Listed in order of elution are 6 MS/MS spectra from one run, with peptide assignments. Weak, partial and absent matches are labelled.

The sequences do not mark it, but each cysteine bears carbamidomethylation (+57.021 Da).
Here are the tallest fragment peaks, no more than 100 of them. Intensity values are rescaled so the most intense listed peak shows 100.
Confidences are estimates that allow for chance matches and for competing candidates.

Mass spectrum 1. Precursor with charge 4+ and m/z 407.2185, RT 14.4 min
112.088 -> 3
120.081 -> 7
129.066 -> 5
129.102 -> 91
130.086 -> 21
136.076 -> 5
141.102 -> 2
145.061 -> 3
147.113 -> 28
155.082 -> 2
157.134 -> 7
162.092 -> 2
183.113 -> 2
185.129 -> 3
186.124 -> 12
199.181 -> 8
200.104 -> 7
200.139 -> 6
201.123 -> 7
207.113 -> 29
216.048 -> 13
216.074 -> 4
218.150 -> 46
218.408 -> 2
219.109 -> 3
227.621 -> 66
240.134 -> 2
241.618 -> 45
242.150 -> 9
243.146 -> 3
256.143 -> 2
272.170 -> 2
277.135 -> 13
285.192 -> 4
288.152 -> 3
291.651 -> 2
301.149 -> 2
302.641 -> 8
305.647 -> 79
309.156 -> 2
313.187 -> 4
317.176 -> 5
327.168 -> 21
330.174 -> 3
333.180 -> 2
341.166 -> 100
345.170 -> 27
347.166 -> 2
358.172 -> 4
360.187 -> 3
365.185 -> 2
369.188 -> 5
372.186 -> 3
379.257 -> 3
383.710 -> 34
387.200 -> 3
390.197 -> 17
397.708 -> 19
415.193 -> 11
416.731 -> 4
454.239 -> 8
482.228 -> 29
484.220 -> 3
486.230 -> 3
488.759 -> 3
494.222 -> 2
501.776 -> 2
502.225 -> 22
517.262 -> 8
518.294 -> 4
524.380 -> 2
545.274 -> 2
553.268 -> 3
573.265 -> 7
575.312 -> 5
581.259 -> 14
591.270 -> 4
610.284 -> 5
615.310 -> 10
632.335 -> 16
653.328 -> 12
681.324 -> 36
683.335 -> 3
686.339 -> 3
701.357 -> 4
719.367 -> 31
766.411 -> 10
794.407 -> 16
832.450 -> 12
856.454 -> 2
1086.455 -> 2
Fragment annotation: none
Interpretation: no reliable match

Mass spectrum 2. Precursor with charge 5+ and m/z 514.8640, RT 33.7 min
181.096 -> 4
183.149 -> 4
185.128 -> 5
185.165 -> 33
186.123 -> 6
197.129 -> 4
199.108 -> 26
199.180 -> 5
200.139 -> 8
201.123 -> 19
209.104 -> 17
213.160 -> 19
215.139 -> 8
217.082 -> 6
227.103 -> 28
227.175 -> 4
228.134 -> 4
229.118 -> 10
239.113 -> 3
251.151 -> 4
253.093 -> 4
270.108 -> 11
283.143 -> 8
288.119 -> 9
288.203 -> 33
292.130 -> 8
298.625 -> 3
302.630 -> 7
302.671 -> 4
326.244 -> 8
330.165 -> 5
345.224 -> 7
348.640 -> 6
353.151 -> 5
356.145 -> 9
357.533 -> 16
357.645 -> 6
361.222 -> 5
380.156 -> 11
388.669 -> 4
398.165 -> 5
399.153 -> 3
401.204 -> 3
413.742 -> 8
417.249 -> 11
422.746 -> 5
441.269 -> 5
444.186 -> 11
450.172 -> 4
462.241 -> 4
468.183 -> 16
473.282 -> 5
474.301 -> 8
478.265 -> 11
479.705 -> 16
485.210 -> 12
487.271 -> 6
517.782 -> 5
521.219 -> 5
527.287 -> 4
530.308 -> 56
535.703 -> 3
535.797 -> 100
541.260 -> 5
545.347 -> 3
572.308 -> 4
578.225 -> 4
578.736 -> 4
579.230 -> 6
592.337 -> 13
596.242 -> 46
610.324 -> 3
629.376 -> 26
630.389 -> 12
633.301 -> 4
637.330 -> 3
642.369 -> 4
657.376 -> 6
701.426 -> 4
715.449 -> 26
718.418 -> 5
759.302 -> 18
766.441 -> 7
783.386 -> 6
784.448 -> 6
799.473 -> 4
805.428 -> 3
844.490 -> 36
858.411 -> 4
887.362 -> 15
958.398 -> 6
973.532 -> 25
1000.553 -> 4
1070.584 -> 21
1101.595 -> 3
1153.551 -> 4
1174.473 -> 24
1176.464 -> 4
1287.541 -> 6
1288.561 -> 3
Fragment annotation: 185.165 -> int. LV-CO; 186.123 -> int. GK; 199.108 -> int. PE-CO; 201.123 -> int. DL-CO; 209.104 -> b2; 213.160 -> int. LV; 217.082 -> int. TD; 227.103 -> int. PE; 229.118 -> int. DL; 270.108 -> int. ATD-H2O; 288.119 -> int. ATD; 288.203 -> y2; 292.130 -> int. QY; 298.625 -> b6(2+); 326.244 -> int. LVI; 330.165 -> int. TDL; 353.151 -> b4; 356.145 -> int. PEE; 357.533 -> y9(3+); 380.156 -> b7(2+); 401.204 -> int. ATDL; 413.742 -> y7-H2O(2+); 417.249 -> y3; 422.746 -> y7(2+); 441.269 -> int. DLVI; 444.186 -> b8(2+); 450.172 -> b5-H2O; 468.183 -> b5; 478.265 -> y8-H2O(2+); 479.705 -> b9(2+); 487.271 -> y8(2+); 521.219 -> b10-H2O(2+); 527.287 -> y9-NH3(2+); 535.797 -> y9(2+); 541.260 -> int. PEEGK; 578.225 -> b6-H2O; 578.736 -> b11-H2O(2+); 579.230 -> b11-NH3(2+); 592.337 -> y10(2+); 596.242 -> b6; 715.449 -> y6; 759.302 -> b7; 844.490 -> y7; 887.362 -> b8; 958.398 -> b9; 973.532 -> y8; 1070.584 -> y9; 1174.473 -> b11
Interpretation: HASGDQYQATDLVIPEEGKLELR at M+1
Confidence: 99%

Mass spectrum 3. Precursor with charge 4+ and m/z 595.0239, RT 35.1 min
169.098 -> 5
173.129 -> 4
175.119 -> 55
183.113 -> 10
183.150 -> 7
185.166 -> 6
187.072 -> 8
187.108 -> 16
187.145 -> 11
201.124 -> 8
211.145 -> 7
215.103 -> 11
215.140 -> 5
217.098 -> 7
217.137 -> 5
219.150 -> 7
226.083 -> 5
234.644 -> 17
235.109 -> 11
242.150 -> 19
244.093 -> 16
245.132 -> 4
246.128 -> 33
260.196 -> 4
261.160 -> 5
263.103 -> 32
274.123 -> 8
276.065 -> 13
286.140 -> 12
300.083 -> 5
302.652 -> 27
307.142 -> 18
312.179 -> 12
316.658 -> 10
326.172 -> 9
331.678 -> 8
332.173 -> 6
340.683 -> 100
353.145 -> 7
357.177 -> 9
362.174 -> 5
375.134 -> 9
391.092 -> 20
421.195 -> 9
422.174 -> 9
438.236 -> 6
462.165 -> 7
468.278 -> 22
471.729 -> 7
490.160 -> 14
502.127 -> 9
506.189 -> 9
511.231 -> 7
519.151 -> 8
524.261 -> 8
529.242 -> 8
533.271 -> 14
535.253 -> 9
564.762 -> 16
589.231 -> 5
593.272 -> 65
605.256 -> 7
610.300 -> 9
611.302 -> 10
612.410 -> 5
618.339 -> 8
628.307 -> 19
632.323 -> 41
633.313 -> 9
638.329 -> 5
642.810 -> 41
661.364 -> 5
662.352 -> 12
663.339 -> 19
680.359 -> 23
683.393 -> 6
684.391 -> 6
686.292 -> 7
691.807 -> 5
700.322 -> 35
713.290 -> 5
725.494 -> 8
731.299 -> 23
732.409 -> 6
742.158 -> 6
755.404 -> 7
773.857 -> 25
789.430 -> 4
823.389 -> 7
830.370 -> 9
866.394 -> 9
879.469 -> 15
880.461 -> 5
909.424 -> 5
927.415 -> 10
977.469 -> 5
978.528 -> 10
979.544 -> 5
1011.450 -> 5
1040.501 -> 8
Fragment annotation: 175.119 -> y1; 187.072 -> int. GE; 187.108 -> int. DV-CO; 215.103 -> int. DV; 234.644 -> y3(2+); 235.109 -> int. FD-CO; 242.150 -> b2; 244.093 -> int. QD; 263.103 -> int. FD; 276.065 -> int. DC; 312.179 -> y2; 331.678 -> y5-H2O(2+); 332.173 -> y5-NH3(2+); 340.683 -> y5(2+); 357.177 -> b3; 375.134 -> int. CDV; 391.092 -> int. DCD; 468.278 -> y3; 471.729 -> y7(2+); 490.160 -> int. DCDV; 519.151 -> int. QDCD; 564.762 -> y9(2+); 593.272 -> y10(2+); 642.810 -> y11(2+); 662.352 -> y5-H2O; 663.339 -> y5-NH3; 680.359 -> y5; 691.807 -> y12-NH3(2+); 700.322 -> y12(2+); 713.290 -> b6-H2O; 731.299 -> b6; 773.857 -> y13(2+); 823.389 -> y14(2+); 830.370 -> b7
Interpretation: LQDCDVVFDVGGEFDPDRHR at M+1
Confidence: 99%

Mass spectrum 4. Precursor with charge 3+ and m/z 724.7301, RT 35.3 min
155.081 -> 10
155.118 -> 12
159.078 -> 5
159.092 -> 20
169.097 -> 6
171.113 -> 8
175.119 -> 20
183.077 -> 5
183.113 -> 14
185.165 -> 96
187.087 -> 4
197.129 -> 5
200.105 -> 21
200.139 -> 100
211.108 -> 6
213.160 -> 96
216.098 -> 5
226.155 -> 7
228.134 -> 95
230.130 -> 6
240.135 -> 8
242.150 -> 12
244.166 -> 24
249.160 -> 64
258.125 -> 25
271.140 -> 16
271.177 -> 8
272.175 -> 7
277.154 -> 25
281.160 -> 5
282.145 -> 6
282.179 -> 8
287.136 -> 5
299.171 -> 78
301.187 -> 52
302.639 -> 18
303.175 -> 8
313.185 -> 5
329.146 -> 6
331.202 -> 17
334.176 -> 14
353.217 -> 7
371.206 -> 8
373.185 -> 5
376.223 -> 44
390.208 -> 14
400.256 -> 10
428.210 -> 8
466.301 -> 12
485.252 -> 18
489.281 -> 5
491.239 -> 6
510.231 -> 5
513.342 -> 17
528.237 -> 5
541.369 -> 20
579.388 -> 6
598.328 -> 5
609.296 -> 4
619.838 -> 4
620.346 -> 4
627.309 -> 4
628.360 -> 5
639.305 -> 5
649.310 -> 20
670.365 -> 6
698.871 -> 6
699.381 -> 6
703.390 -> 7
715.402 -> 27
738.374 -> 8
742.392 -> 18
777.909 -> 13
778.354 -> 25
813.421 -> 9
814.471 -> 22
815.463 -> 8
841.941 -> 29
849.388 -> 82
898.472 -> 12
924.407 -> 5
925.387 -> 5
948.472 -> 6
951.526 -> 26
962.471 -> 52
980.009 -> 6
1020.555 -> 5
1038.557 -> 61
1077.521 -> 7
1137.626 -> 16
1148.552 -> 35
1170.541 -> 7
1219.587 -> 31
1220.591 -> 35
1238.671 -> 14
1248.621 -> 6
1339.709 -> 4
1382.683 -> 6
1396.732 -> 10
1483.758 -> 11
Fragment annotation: 185.165 -> a2; 213.160 -> b2; 216.098 -> int. ASG; 226.155 -> y2-H2O; 242.150 -> int. LGA; 244.166 -> y2; 287.136 -> int. GAAS; 301.187 -> y3; 313.185 -> int. LGAA; 334.176 -> int. YLG; 376.223 -> b3; 400.256 -> y4; 513.342 -> y5; 619.838 -> y12(2+); 620.346 -> y12(2+) M+1; 628.360 -> y6; 670.365 -> y13(2+); 698.871 -> y14(2+); 715.402 -> y7; 742.392 -> y15(2+); 777.909 -> y16(2+); 813.421 -> y17(2+); 814.471 -> y8; 841.941 -> y18(2+); 898.472 -> y19(2+); 951.526 -> y9; 980.009 -> y20(2+); 1020.555 -> y10-H2O; 1038.557 -> y10; 1137.626 -> y11; 1238.671 -> y12; 1339.709 -> y13; 1396.732 -> y14; 1483.758 -> y15
Interpretation: VLYLGAASGTTVSHVSDLVGPK at M+1
Confidence: 99%

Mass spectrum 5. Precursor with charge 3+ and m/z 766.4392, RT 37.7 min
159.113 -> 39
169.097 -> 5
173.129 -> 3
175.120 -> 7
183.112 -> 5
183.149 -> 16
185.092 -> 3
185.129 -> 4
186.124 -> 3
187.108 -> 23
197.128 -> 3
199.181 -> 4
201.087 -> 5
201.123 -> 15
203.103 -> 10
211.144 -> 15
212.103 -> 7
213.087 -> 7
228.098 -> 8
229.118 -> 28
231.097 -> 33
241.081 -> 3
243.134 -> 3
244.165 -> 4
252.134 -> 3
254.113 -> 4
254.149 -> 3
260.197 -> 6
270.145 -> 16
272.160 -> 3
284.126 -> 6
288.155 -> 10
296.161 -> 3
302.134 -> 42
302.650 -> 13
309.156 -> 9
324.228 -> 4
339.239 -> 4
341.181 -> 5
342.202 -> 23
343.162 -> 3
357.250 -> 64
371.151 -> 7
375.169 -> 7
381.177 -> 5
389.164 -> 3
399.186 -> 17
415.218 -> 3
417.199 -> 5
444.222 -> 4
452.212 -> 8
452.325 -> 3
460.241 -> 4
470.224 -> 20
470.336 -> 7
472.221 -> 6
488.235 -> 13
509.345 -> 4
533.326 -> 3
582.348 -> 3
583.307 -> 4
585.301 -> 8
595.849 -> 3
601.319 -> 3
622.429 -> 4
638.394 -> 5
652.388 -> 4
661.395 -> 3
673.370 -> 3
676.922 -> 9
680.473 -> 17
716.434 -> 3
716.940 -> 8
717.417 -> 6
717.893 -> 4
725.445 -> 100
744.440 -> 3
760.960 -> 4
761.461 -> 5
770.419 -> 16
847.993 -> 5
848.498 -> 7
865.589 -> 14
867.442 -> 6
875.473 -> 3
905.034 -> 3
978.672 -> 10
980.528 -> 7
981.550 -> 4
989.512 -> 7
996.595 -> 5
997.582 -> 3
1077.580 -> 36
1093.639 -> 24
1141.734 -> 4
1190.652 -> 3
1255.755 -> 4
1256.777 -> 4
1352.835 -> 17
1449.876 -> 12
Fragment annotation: 159.113 -> a2; 169.097 -> b2-H2O; 173.129 -> int. VT-CO; 183.112 -> int. VT-H2O; 183.149 -> int. PI-CO; 185.129 -> int. AI; 186.124 -> int. GK; 187.108 -> b2; 201.087 -> int. EA; 201.123 -> int. VT; 203.103 -> int. TE-CO; 211.144 -> int. PI; 212.103 -> int. PN; 213.087 -> int. TE-H2O; 231.097 -> int. TE; 254.149 -> int. AIS-H2O; 260.197 -> y2; 270.145 -> b3-H2O; 272.160 -> int. AIS; 284.126 -> int. TEA-H2O; 288.155 -> b3; 302.134 -> int. TEA; 309.156 -> int. PPN; 324.228 -> int. PIL; 339.239 -> y3-H2O; 343.162 -> int. SSAP; 357.250 -> y3; 375.169 -> int. PNY; 399.186 -> b4-H2O; 415.218 -> int. TEAI; 417.199 -> b4; 452.325 -> y4-H2O; 460.241 -> a5; 470.224 -> b5-H2O; 470.336 -> y4; 472.221 -> int. PPNY; 488.235 -> b5; 583.307 -> b6-H2O; 585.301 -> int. PPNYL; 601.319 -> b6; 673.370 -> int. PNYLGK; 676.922 -> y12(2+); 680.473 -> y6; 716.940 -> y13-NH3(2+); 725.445 -> y13(2+); 760.960 -> y14(2+); 761.461 -> y14(2+) M+1; 847.993 -> y16(2+); 848.498 -> y16(2+) M+1; 865.589 -> y8; 978.672 -> y9; 1141.734 -> y10; 1352.835 -> y12; 1449.876 -> y13
Interpretation: SVTEAISSAPPNYLGKPILPLK at M+2
Confidence: 99%

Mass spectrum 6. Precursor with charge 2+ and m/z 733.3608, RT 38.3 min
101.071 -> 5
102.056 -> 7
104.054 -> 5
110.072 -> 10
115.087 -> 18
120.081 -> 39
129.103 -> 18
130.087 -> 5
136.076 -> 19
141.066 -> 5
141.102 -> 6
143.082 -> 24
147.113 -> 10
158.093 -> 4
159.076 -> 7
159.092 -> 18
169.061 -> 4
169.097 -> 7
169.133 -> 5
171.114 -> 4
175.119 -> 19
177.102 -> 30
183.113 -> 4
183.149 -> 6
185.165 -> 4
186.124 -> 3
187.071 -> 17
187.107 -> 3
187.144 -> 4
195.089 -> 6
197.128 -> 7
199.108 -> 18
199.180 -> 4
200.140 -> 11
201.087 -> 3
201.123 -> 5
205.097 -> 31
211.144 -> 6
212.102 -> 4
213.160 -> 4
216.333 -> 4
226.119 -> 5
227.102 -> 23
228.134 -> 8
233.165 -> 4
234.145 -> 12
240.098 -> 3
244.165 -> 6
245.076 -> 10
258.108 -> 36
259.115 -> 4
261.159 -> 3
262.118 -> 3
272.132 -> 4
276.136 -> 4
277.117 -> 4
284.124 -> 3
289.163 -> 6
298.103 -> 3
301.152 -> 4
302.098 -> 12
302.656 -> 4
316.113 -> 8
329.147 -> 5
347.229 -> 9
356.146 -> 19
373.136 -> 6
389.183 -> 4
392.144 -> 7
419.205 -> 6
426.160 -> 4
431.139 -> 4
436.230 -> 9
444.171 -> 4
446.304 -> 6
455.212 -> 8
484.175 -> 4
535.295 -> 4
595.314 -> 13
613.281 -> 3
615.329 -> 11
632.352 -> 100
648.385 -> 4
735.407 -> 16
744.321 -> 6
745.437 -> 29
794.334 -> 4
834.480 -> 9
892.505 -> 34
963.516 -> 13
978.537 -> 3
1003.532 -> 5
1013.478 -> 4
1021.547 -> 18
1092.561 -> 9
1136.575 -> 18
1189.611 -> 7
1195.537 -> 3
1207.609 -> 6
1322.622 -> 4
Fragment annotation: 102.056 -> imm E; 115.087 -> a2; 120.081 -> imm F; 143.082 -> b2; 158.093 -> y1-NH3; 159.076 -> int. AD-CO; 169.133 -> int. PV-CO; 175.119 -> y1; 183.149 -> int. LP-CO; 187.071 -> int. AD; 197.128 -> int. PV; 211.144 -> int. LP; 233.165 -> int. FL-CO; 240.098 -> b3-H2O; 245.076 -> int. DE; 258.108 -> b3; 261.159 -> int. FL; 262.118 -> int. FN; 272.132 -> y2-NH3; 277.117 -> int. EF; 289.163 -> y2; 298.103 -> int. ADE-H2O; 301.152 -> a4; 302.098 -> int. DAD; 316.113 -> int. ADE; 329.147 -> b4; 373.136 -> int. ADAD; 392.144 -> int. DEF; 419.205 -> y3-NH3; 426.160 -> b5-H2O; 431.139 -> int. DADE; 436.230 -> y3; 444.171 -> b5; 535.295 -> y4; 615.329 -> y5-NH3; 632.352 -> y5; 745.437 -> y6; 892.505 -> y7; 1003.532 -> y8-H2O; 1021.547 -> y8; 1136.575 -> y9; 1207.609 -> y10
Interpretation: AADADEFLPVFNR at M+1
Confidence: 99%

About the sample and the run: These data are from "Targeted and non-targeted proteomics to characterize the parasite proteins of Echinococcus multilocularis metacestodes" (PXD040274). Sample source (organism): Echinococcus multilocularis. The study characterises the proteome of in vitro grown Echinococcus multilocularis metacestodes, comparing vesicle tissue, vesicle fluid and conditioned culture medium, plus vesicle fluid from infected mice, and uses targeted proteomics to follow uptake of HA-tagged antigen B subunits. Sample details: material: metacestode vesicle tissue; method: nanoLC C18, Q Exactive, data-dependent label-free. The sample was digested using trypsin. Note that fragmentation was by HCD.